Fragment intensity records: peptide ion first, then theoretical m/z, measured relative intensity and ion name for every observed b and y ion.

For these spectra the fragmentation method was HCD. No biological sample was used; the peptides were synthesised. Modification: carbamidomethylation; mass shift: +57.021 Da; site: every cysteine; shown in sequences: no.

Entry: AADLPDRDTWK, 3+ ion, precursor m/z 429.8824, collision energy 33
```text
143.081 38 (b2)
147.113 36 (y1)
258.108 21 (b3)
333.192 10 (y2)
353.188 6 (y5 2+)
410.701 1 (y6 2+)
434.240 15 (y3)
459.227 100 (y7 2+)
515.769 47 (y8 2+)
549.267 1 (y4)
573.283 30 (y9 2+)
608.801 21 (y10 2+)
705.368 8 (y5)
820.395 8 (y6)
917.448 67 (y7)
1030.532 2 (y8)
```

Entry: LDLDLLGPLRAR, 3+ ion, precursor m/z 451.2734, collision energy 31
```text
175.119 14 (y1)
229.118 23 (b2)
306.701 3 (y5 2+)
335.211 14 (y6 2+)
342.202 5 (b3)
391.753 16 (y7 2+)
448.295 63 (y8 2+)
457.229 5 (b4)
505.809 45 (y9 2+)
562.351 97 (y10 2+)
619.864 100 (y11 2+)
669.415 7 (y6)
782.500 3 (y7)
```

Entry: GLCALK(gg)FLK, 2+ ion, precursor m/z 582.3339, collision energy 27
```text
147.113 21 (y1)
171.113 15 (b2)
260.197 8 (y2)
331.143 28 (b3)
402.181 12 (b4)
407.265 20 (y3)
497.281 100 (y7 2+)
515.265 9 (b5)
553.823 11 (y8 2+)
649.403 34 (y4)
757.403 8 (b6)
762.487 37 (y5)
833.524 60 (y6)
904.471 5 (b7)
993.555 60 (y7)
1017.555 13 (b8)
```

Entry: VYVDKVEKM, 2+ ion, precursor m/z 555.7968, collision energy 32
```text
150.058 17 (y1)
263.139 78 (b2)
278.153 21 (y2)
362.207 4 (b3)
375.197 2 (y6 2+)
407.196 14 (y3)
424.731 17 (y7 2+)
477.234 4 (b4)
506.264 70 (y4)
605.329 20 (b5)
634.359 24 (y5)
704.398 10 (b6)
749.386 54 (y6)
833.440 10 (b7)
848.455 100 (y7)
1011.518 32 (y8)
```

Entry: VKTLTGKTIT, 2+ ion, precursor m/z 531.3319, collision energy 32
```text
120.066 75 (y1)
228.171 66 (b2)
233.150 10 (y2)
329.218 24 (b3)
415.261 7 (b8 2+)
471.803 18 (b9 2+)
481.798 40 (y9 2+)
519.314 26 (y5)
620.361 32 (y6)
728.466 17 (b7)
733.445 28 (y7)
829.514 10 (b8)
834.493 100 (y8)
```